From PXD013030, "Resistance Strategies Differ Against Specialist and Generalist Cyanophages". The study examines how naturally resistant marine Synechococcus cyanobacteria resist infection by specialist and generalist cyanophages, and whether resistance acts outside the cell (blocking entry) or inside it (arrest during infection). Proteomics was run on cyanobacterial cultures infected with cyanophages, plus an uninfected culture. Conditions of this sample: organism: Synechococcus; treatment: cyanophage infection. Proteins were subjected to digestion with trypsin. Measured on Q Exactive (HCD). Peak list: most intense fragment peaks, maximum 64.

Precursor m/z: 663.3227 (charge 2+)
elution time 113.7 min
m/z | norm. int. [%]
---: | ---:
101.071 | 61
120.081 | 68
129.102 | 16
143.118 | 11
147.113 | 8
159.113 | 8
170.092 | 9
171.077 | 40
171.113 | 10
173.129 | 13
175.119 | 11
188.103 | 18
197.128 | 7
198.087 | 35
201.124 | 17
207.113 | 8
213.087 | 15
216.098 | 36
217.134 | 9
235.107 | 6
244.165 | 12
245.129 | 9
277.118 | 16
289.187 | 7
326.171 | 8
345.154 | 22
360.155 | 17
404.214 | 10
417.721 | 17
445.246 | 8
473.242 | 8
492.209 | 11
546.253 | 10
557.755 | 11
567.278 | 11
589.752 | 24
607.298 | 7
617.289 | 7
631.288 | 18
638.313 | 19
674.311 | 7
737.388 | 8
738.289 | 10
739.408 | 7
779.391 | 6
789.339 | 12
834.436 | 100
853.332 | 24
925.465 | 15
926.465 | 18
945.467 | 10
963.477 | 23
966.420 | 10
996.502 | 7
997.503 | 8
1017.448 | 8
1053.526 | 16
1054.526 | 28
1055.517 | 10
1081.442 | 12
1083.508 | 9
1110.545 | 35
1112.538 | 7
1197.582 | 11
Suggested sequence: (cam)-ASFEPVAYDAAK
Probability correct: 80%
Also possible: none of these - 20%
Interpreted peaks: 834.436 = y8; 120.081 = F immonium; 101.071 = a1; 216.098 = b2; 1110.545 = y10; 198.087 = b2-18; 963.477 = y9; 345.154 = b3-18; 638.313 = y6; 188.103 = a2; 201.124 = y2-17; 417.721 = y8(2+); 277.118 = int. FE; 129.102 = y1-18; 567.278 = y5; 1197.582 = y11; 143.118 = int. VA-28; 492.209 = b4; 546.253 = int. PVAYD; 171.113 = int. VA; 404.214 = y4; 945.467 = y9-18; 326.171 = int. EPV; 737.388 = y7; 207.113 = int. SF-28; 147.113 = y1; 473.242 = y9-18(2+); 197.128 = int. PV; 617.289 = int. PVAYDA; 289.187 = y3; 235.107 = int. SF